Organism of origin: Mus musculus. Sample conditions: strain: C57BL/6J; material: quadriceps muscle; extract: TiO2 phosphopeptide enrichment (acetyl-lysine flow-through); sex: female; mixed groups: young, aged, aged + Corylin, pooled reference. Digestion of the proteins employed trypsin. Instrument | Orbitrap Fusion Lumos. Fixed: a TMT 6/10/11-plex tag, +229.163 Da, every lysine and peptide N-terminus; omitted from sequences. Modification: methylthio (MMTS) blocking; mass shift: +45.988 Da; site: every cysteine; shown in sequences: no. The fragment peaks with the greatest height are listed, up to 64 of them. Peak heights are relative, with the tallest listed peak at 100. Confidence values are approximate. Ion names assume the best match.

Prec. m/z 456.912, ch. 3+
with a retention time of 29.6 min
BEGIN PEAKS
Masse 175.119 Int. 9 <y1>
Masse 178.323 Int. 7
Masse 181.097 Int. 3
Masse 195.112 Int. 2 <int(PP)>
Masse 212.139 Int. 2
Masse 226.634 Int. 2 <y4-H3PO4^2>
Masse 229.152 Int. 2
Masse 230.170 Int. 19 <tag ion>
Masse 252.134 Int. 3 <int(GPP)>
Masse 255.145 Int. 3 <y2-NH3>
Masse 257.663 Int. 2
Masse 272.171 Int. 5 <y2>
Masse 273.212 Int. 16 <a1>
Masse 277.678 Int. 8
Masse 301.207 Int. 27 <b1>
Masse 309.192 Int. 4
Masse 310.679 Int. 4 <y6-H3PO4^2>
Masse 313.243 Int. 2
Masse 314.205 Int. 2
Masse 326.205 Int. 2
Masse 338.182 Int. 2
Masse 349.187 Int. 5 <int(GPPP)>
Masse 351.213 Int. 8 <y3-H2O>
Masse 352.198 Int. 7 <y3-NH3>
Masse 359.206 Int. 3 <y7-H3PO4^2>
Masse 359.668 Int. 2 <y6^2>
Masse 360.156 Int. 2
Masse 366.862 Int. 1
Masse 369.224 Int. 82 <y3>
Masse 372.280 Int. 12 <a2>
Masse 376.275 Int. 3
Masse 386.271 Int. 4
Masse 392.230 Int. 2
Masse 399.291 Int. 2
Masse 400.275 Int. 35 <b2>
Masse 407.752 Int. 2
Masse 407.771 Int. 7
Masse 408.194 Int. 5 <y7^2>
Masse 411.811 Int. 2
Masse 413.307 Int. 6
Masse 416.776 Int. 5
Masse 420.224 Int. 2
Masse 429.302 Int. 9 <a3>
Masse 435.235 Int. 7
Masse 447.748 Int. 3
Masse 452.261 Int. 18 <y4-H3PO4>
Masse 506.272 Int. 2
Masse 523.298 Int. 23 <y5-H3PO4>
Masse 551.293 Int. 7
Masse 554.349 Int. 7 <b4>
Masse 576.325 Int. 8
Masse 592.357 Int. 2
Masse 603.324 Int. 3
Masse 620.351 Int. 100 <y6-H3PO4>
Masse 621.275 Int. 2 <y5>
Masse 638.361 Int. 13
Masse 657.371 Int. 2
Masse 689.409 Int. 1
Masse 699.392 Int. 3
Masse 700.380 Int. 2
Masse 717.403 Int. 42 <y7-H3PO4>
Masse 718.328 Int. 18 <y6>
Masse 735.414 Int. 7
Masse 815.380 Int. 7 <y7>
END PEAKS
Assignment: AVGPPPAT(+79.97)PPR
How sure: 99%
Modified residues: phosphorylation on T8
Formula: C56[13C]4H99N15[15N]O18P
Backbone bonds with an ion: 8 of 10
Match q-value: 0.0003
Species: Mus musculus
Order not shown by the fragments: G3-P4, A7-T8